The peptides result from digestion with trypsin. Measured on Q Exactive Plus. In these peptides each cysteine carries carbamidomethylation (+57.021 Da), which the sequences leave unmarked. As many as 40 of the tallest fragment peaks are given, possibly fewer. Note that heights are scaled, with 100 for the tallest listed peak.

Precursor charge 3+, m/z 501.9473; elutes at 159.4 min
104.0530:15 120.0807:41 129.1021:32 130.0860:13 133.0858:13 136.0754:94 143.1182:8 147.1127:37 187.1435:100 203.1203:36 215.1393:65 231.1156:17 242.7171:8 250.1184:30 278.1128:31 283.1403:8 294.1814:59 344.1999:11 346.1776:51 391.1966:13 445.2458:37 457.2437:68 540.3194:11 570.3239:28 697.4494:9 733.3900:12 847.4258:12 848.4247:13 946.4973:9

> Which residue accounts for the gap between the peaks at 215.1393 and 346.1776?
It works out to 131.0383, which fits methionine (M) (residue mass 131.0405).

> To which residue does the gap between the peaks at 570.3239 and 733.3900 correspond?
The gap comes to 163.0661. The residue that fits is tyrosine (Y), residue mass 163.0633.

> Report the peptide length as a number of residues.
Length: 12 residues.

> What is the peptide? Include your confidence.
TLMVLVNYIYFK
Confidence: 0.99
Also possible: none found

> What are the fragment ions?
147.1127 y1; 294.1814 y2; 457.2437 y3; 570.3239 y4; 733.3900 y5; 847.4258 y6; 946.4973 y7; 215.1393 b2; 346.1776 b3; 445.2458 b4; 129.1021 y1-H2O; 130.0860 y1-NH3; 540.3194 b5-H2O; 187.1435 a2; 203.1203 internal MV-CO; 231.1156 internal MV; 250.1184 internal NY-CO; 278.1128 internal NY; 344.1999 internal LMV; 391.1966 internal NYI; 104.0530 immonium M; 120.0807 immonium F; 136.0754 immonium Y; 848.4247 y6 isotope

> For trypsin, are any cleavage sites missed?
Count: 0.

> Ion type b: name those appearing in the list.
b2, b3 and b4.

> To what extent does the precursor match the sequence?
The deviation from the calculated m/z of 501.9475 is -0.4 ppm.